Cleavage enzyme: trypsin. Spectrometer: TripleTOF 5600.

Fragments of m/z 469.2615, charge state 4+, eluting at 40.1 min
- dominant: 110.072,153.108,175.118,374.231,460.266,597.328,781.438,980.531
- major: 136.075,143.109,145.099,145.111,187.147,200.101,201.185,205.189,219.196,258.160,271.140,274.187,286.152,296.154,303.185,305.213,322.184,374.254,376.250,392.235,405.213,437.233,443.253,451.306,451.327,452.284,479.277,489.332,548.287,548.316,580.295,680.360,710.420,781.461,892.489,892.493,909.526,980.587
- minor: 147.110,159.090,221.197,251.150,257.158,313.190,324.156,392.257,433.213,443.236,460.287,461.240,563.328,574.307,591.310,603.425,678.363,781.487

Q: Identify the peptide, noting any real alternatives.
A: [iTRAQ8plex]-SSSNTLAQALHWVR (very strong)

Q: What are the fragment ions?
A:
110.07 → immonium H
159.09 → immonium W
175.12 → y1
257.16 → y2-NH3
271.14 → AQA internal
274.19 → y2
305.21 → whole tag
322.18 → ALH internal
443.24 → y3-NH3
460.27 → y3
479.28 → b2
580.30 → y4-NH3
597.33 → y4
680.36 → b4
710.42 → y5
781.44 → y6
892.49 → y7-NH3
980.53 → y8

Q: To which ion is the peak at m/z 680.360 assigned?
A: m/z 680.360, ion b4, the first 4 residues (SSSN), charge 1+.